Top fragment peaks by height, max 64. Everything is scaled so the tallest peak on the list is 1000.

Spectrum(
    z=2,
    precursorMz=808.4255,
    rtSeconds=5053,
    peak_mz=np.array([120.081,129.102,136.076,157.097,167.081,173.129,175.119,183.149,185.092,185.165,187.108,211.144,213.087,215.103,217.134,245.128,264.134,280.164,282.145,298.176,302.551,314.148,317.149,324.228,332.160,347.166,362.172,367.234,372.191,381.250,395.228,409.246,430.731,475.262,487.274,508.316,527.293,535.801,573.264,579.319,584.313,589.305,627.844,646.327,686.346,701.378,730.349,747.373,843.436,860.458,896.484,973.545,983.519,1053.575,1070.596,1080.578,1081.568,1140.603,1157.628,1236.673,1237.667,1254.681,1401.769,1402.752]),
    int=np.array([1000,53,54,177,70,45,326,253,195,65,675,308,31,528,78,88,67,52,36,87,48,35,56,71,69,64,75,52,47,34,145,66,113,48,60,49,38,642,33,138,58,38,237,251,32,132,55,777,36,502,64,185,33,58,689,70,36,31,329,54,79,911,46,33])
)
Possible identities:
1) DVFPSPLITGNKGDR (confidence 0.99)
Modifications: none | Formula: C71H114N20O23 | Calculated mass: 1614.8366 Da | Precursor mass error: -0.1 ppm | Bond coverage: 12 of 14 | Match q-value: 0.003 | Peptide ends: one end was not made by the enzyme | Residues the ladder does not order: D1-V2, G13-D14
What each peak is: immonium F (120.081) | y(12) (1254.681) | y(7) (747.373) | y(10) (1070.596) | a(2) (187.108) | y(10)²⁺ (535.801) | b(2) (215.103) | y(8) (860.458) | y(11) (1157.628) | y(1) (175.119) | internal PL (211.144) | internal PL-CO (183.149) | y(6) (646.327) | y(12)²⁺ (627.844) | internal PS (185.092) | y(9) (973.545) | internal PS-CO (157.097) | internal PSPL (395.228) | y(11)²⁺ (579.319) | y(13)²⁺ (701.378) | y(8)²⁺ (430.731) | internal FP (245.128) | internal SPL (298.176) | y(12)-H2O iso1 (1237.667) | internal FP-CO (217.134) | b(3) (362.172) | internal PLI (324.228) | internal PS-H2O (167.081) | internal FPS (332.160) | internal PSP-H2O (264.134) | y(3) (347.166) | y(9)²⁺ (487.274) | y(10)-NH3 (1053.575) | y(7)-NH3 (730.349) | y(12)-H2O (1236.673) | internal SPL-H2O (280.164) | internal PSPLI (508.316) | y(4) (475.262) | y(10)-NH3²⁺ (527.293) | y(5) (589.305) | y(8)-NH3 (843.436) | internal PSP (282.145) | internal FPS-H2O (314.148) | y(11)-NH3 (1140.603)

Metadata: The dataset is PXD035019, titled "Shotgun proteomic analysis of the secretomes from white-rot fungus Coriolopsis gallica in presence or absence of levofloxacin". The biological source of the sample is Coriolopsis gallica. Sample conditions: strain: CLBE55 (BRFM 3473); material: culture supernatant (secretome); medium: M7 medium with 300 µM CuSO4. Enzymatic digestion was performed using trypsin. MS instrument: Q Exactive HF.